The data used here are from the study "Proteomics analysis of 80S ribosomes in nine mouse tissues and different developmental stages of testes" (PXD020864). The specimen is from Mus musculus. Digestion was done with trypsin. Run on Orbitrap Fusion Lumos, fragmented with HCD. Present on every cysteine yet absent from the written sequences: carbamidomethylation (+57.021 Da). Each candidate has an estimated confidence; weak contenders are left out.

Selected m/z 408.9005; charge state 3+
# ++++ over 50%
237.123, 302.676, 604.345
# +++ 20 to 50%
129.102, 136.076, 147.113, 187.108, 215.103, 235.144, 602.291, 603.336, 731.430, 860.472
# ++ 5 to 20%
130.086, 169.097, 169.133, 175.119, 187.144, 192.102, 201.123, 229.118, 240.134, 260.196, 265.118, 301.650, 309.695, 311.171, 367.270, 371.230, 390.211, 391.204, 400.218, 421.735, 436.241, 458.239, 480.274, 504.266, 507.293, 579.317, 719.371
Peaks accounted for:
y1-H2O 129.102
y1-NH3 130.086
y1 147.113
y2 260.196
b3 436.241
y5 579.317
Sequence: [Carbamyl]-RVHPISTMIK (very weak)
Neutral mass: 1223.680 Da